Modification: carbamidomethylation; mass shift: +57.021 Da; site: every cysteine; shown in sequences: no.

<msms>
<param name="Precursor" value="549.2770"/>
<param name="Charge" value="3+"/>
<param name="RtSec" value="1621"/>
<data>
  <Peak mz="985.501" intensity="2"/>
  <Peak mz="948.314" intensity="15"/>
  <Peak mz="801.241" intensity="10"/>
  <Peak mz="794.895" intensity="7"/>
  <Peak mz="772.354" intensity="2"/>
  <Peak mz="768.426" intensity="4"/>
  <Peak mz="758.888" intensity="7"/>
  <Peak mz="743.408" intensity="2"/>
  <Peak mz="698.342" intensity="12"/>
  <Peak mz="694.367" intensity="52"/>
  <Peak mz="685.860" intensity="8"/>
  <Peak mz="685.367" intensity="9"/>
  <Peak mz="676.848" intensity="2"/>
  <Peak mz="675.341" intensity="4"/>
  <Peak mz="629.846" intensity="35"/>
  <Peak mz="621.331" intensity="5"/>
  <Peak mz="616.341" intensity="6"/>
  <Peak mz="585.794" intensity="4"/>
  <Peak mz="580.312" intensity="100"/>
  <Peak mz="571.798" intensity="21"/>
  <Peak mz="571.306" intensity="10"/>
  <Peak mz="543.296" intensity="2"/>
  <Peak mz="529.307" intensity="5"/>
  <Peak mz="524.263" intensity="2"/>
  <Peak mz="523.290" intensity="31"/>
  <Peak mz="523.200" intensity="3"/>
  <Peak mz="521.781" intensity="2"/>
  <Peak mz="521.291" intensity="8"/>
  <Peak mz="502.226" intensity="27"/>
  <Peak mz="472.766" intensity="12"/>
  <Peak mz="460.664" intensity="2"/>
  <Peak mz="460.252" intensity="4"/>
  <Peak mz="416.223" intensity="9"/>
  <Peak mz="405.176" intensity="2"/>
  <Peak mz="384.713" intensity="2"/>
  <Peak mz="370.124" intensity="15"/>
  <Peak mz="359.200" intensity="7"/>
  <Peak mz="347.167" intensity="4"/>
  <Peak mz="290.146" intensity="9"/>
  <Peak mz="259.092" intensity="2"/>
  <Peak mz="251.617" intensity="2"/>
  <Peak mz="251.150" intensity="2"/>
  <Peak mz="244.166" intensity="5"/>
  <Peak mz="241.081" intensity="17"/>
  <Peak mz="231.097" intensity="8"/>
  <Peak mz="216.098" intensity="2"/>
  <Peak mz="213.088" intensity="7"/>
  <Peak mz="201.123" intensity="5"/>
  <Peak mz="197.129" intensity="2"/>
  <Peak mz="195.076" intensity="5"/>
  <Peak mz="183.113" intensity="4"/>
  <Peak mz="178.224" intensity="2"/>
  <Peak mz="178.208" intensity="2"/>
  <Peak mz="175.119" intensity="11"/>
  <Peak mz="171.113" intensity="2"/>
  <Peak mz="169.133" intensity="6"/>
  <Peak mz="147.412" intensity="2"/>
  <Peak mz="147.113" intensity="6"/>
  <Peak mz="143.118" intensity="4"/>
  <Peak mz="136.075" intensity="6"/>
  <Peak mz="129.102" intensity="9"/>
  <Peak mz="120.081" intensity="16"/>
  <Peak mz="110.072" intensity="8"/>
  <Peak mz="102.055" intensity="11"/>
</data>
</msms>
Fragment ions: 175.119 = y1, 290.146 = y2, 347.167 = y3, 460.252 = y4, 675.341 = y6, 416.223 = y7^2, 472.766 = y8^2, 523.290 = y9^2, 580.312 = y10^2, 629.846 = y11^2, 694.367 = y12^2, 758.888 = y13^2, 259.092 = b2, 571.306 = y10-H2O^2, 571.798 = y10-NH3^2, 621.331 = y11-NH3^2, 685.367 = y12-H2O^2, 685.860 = y12-NH3^2, 241.081 = b2-H2O, 370.124 = b3-H2O, 102.055 = a1, 231.097 = a2, 143.118 = int LG-CO, 171.113 = int LG, 216.098 = int NT
Interpretation: EEEVNTLRSQLGDR (near certain)
Mods: none
Formula: C66H112N22O27
Intensity explained: 65%
Bonds covered: 12 of 13
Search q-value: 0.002
Measured neutral mass: 1644.809 Da
Stretches of unproven order: S9-Q10

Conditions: Sample details: run type: standard; material: synthetic tryptic peptide pool. Tandem mass spectra were obtained on Orbitrap Fusion ETD by means of HCD fragmentation. Sample: chemically synthesised peptides.